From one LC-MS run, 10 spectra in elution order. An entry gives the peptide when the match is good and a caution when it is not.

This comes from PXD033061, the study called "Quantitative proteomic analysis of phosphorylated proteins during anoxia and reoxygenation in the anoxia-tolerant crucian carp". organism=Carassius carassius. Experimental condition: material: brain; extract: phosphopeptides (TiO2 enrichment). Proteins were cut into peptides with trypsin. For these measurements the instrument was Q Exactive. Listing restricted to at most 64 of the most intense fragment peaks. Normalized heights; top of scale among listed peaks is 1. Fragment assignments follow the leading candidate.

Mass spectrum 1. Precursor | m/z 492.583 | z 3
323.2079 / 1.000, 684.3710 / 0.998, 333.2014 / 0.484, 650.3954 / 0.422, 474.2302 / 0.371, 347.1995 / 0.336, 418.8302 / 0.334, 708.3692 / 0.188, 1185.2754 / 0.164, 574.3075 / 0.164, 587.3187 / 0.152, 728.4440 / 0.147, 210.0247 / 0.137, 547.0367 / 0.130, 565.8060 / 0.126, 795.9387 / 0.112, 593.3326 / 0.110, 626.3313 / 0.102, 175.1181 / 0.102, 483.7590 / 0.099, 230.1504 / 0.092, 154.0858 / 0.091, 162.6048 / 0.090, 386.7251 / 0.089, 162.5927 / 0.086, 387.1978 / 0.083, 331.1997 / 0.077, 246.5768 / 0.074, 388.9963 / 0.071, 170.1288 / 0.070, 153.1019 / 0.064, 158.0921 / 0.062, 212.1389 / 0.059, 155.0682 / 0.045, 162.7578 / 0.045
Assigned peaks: y1+ +R at 175.1181; y3+ +PD at 387.1978; y4+ +S at 474.2302; y5+ +L at 587.3187; y6+ +P at 684.3710; b2+ +TK at 230.1504; b3+ +T at 331.1997; y1-NH3+ at 158.0921; y11-H3PO4++ at 574.3075; b2-H2O+ at 212.1389; b7-H3PO4++ at 347.1995
Interpretation: TKTPVS(+79.97)PPLSPDR with an M+1 precursor (95%)

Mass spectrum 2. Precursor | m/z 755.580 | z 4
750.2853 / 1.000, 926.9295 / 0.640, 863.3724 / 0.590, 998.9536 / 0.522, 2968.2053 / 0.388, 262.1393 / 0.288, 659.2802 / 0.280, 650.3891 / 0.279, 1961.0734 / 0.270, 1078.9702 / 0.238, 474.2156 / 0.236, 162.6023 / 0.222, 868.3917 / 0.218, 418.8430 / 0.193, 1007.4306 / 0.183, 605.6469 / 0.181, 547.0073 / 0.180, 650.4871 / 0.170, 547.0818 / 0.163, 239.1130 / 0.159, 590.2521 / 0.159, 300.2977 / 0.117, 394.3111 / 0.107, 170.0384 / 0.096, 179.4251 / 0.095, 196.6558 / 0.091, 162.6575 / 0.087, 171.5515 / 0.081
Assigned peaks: y2+ +DK at 262.1393; y4+ +PN(+0.98) at 474.2156; y18++ at 926.9295; y20++ +GS at 998.9536; y21++ +C(+57.02) at 1078.9702; b2+ +HT at 239.1130; b5+ +SYT at 590.2521; b6+ +C(+57.02) at 750.2853; b7+ +I at 863.3724
Interpretation: HTSYTC(+57.02)IC(+57.02)GSGNNSSILHYGHAGAPN(+0.98)DK (90%)

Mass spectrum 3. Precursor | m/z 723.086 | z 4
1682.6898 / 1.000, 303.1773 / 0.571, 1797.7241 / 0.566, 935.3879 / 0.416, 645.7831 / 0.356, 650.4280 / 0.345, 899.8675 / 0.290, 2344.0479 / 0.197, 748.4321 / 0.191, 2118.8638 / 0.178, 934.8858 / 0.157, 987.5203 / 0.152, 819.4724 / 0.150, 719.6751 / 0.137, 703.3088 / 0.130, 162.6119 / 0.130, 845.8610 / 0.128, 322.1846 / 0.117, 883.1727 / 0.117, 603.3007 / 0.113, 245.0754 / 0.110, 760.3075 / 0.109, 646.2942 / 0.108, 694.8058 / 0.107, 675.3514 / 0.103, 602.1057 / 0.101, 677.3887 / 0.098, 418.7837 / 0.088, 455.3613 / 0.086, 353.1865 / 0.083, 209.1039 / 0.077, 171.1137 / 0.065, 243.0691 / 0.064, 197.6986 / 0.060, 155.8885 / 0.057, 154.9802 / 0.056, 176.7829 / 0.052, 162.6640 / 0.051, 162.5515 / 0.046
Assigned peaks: y2+ +QR at 303.1773; y10++ at 645.7831; y11++ +N(+0.98) at 703.3088; y12++ +N at 760.3075; y13+ +Y at 1682.6898; y14+ +D at 1797.7241; y15++ +A at 934.8858; b2+ +AH at 209.1039; b3+ +L at 322.1846; b6+ +ILE at 677.3887; b7+ +A at 748.4321; b8+ +A at 819.4724; int. DE at 245.0754
Interpretation: AHLILEAATTADYNN(+0.98)NTQERDEDQR (95%)

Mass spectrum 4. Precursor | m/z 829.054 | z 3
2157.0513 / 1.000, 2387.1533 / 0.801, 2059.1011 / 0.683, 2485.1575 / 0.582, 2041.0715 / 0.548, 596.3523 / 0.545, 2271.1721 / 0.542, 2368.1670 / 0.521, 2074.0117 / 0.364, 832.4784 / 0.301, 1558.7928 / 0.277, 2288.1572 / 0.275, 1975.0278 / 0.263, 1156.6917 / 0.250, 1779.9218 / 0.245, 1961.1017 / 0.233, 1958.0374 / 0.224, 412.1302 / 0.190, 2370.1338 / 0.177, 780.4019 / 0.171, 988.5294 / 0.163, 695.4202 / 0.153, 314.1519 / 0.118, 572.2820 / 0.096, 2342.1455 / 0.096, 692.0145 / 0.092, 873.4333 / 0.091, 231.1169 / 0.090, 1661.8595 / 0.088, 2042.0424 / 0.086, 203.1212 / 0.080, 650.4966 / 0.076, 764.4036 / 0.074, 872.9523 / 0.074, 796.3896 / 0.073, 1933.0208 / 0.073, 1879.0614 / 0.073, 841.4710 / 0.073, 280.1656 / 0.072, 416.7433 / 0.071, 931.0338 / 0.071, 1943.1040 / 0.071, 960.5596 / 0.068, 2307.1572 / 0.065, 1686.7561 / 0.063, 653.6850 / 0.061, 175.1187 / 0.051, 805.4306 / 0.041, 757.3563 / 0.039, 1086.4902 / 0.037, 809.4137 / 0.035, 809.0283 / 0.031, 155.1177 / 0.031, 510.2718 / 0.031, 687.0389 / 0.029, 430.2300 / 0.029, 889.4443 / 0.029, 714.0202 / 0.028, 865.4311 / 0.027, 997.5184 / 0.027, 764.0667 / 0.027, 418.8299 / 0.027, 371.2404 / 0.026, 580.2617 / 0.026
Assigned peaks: y1+ +R at 175.1187; y3+ +PV at 371.2404; y5+ +PQ at 596.3523; y6+ +V at 695.4202; y7+ +H at 832.4784; y7++ at 416.7433; y10+ +PVK at 1156.6917; y14++ at 805.4306; y18+ at 2074.0117; y18+++ at 692.0145; b2+ +VM at 231.1169; b3+ +T(+79.97) at 412.1302; y16-H3PO4+ at 1779.9218; y18-H3PO4++ at 988.5294; y19-H3PO4+ at 2157.0513; b3-H3PO4+ at 314.1519; b5-H3PO4+ at 510.2718; a2+ at 203.1212; parent-H3PO4+++ at 796.3896; parent+ at 2485.1575
Interpretation: VMT(+79.97)PVTS(+79.97)GKTS(+79.97)PVKHVPQPVR (50%); VMT(+79.97)PVT(+79.97)SGKTS(+79.97)PVKHVPQPVR (25%); VMT(+79.97)PVTS(+79.97)GKT(+79.97)SPVKHVPQPVR (10%); VMT(+79.97)PVT(+79.97)SGKT(+79.97)SPVKHVPQPVR (5%)
The peaks do not settle the modification site.

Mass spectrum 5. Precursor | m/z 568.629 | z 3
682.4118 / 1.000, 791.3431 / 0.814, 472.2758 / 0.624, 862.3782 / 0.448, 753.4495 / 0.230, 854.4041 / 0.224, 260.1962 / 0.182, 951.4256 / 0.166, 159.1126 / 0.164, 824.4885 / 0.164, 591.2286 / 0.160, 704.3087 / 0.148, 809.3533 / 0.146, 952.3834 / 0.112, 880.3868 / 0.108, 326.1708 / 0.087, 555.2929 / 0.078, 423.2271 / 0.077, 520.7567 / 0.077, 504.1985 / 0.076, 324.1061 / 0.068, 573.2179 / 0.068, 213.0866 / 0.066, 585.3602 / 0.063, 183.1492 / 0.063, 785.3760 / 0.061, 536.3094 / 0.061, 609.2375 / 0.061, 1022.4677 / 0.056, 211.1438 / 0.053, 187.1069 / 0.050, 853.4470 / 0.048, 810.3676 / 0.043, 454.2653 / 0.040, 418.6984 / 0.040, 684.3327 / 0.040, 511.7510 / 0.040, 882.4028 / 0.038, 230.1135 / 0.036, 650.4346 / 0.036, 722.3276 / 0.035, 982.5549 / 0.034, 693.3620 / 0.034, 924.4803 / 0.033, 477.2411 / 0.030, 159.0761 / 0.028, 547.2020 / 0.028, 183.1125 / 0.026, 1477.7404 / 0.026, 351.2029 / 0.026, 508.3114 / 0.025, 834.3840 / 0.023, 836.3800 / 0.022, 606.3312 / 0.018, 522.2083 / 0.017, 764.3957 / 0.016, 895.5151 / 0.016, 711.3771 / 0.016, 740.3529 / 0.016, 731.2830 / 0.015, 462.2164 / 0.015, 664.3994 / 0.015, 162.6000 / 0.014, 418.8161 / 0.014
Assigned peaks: y2+ +LK at 260.1962; y4+ +PD at 472.2758; y5+ +L at 585.3602; y6+ +P at 682.4118; y7+ +A at 753.4495; y8+ +A at 824.4885; y9+ +A at 895.5151; y10+ +S at 982.5549; b2+ +RS(+79.97) at 324.1061; b4+ +PT at 522.2083; b5+ +S at 609.2375; b6+ +L at 722.3276; b7+ +S at 809.3533; b8+ +A at 880.3868; b9+ +A at 951.4256; b10+ +A at 1022.4677; y4-H2O+ at 454.2653; y6-H2O+ at 664.3994; b4-H2O+ at 504.1985; b5-H2O+ at 591.2286; b6-H2O+ at 704.3087; b7-H3PO4+ at 711.3771; b7-H2O+ at 791.3431; b8-H2O+ at 862.3782; b9-H3PO4+ at 853.4470; b10-H3PO4+ at 924.4803; int. SA at 159.0761; int. PL-CO at 183.1492; int. PL at 211.1438; int. PD at 213.0866; int. SAA at 230.1135; int. LPD at 326.1708; int. PLPDL at 536.3094
Interpretation: RS(+79.97)PTSLSAAAPLPDLK (99%)

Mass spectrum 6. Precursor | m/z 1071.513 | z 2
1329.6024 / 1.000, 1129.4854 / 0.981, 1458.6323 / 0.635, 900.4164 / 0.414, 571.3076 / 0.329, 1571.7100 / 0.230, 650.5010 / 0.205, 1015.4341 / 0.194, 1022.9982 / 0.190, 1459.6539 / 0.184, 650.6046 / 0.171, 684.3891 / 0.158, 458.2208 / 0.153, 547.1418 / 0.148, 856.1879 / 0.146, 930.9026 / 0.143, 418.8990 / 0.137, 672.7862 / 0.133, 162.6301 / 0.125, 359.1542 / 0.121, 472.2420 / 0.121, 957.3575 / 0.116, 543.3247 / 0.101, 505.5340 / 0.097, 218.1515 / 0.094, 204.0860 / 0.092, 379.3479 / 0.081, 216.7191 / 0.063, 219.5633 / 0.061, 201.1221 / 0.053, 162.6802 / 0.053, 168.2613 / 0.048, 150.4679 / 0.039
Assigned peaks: y2+ +AK at 218.1515; y8+ at 900.4164; y9+ +N(+0.98) at 1015.4341; y10+ +N at 1129.4854; y12+ +SI at 1329.6024; y13+ +E at 1458.6323; y14+ +I at 1571.7100; b2+ +VT at 201.1221; b4+ +EQ at 458.2208; b5+ +L at 571.3076; b6+ +I at 684.3891; int. TEQ at 359.1542; int. TEQL at 472.2420
Interpretation: VTEQLIESINN(+0.98)GDFEAYAK (98%)

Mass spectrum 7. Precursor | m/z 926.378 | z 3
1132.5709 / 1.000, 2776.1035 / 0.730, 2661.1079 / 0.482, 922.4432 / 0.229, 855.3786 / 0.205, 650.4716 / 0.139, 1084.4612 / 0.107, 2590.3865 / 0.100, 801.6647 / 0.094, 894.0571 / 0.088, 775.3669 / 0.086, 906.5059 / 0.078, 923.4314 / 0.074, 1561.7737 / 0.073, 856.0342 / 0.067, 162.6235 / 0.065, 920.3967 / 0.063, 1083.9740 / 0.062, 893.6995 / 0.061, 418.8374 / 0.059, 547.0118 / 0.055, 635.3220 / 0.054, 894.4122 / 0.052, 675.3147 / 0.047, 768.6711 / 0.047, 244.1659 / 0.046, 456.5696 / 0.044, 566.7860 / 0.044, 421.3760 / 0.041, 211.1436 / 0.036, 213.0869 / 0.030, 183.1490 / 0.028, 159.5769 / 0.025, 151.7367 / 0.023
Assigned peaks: y6+ at 775.3669; y7+ +F at 922.4432; y9+ +PL at 1132.5709; y9++ at 566.7860; y10++ +H at 635.3220; y12+ +YE at 1561.7737; b2+ +DP at 213.0869; y17-H3PO4++ at 1083.9740
Interpretation: DPYHS(+79.97)DEEYYEHPLFSPEWTR (85%); something else (15%)

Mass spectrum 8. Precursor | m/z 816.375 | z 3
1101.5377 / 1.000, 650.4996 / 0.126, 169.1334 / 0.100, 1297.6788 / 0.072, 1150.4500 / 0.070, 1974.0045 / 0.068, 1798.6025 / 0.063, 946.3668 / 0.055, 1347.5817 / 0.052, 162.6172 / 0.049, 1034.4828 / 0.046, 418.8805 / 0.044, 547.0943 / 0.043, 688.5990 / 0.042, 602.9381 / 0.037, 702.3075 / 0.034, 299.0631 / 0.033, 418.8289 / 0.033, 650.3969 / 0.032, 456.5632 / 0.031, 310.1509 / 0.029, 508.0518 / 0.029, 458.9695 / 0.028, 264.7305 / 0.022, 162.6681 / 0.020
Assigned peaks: y9+ at 1101.5377; y11+ +PV at 1297.6788; b8+ at 946.3668; b10+ +FG at 1150.4500
Interpretation: HDTSS(+79.97)PLQFGPVPTDC(+57.02)PWVVK (45%); HDTS(+79.97)SPLQFGPVPTDC(+57.02)PWVVK (10%); something else (45%)
The peaks do not settle the modification site.

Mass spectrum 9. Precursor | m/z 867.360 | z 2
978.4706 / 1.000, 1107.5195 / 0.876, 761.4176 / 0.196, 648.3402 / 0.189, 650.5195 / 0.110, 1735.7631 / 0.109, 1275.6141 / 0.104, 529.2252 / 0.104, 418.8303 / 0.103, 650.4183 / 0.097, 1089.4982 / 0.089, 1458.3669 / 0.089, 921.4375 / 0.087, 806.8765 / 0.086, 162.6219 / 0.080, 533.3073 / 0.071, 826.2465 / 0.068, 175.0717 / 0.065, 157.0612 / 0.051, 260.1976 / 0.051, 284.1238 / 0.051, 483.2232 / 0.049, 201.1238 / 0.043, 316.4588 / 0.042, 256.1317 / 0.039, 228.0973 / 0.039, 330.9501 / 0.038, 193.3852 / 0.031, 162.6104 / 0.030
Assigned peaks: y2+ +LK at 260.1976; y4+ +C(+57.02)L at 533.3073; y5+ +D at 648.3402; y6+ +L at 761.4176; y7+ +C(+57.02) at 921.4375; y8+ +G at 978.4706; y9+ +E at 1107.5195; b2+ +SS at 175.0717; y9-H2O+ at 1089.4982; y11-H3PO4+ at 1275.6141; b2-H2O+ at 157.0612; b3-H2O+ at 228.0973; b6-H3PO4+ at 529.2252
Interpretation: SSADS(+79.97)VEGC(+57.02)LDC(+57.02)LLK (85%); SS(+79.97)ADSVEGC(+57.02)LDC(+57.02)LLK (10%)
The peaks do not settle the modification site.

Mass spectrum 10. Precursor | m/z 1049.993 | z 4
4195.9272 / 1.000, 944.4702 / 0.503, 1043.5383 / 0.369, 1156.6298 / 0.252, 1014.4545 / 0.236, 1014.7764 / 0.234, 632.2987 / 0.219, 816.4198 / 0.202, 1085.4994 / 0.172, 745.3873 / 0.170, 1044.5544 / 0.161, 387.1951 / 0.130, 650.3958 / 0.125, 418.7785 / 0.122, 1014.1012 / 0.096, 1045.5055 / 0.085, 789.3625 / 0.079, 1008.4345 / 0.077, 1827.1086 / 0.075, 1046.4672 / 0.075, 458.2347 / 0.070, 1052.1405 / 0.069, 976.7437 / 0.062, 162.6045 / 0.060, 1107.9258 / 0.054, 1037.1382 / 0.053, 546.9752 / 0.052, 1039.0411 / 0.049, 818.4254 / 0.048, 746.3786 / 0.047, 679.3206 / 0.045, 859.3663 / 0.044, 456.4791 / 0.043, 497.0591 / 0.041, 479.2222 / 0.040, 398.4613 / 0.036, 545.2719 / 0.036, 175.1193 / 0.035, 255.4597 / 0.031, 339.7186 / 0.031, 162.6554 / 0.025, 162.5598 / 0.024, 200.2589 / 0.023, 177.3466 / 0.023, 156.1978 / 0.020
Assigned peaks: y1+ +R at 175.1193; y4+ +APD at 458.2347; y5+ +S at 545.2719; y6+ +S at 632.2987; y7+ +I at 745.3873; y8+ +A at 816.4198; y9+ +Q at 944.4702; y10+ +V at 1043.5383; y11+ +I at 1156.6298; b4+ at 387.1951; b28+++ at 1014.1012; parent-NH3++++ at 1045.5055; parent+ at 4195.9272
Interpretation: AVSEQHSEATGGDS(+79.97)PKDESKPPYSYAQLIVQAISSAPDR with an M+1 precursor (40%); AVSEQHSEATGGDSPKDES(+79.97)KPPYSYAQLIVQAISSAPDR with an M+1 precursor (10%); AVSEQHSEATGGDSPKDESKPPYS(+79.97)YAQLIVQAISSAPDR with an M+1 precursor (10%); AVSEQHS(+79.97)EATGGDSPKDESKPPYSYAQLIVQAISSAPDR with an M+1 precursor (10%); something else (30%)
The peaks do not settle the modification site.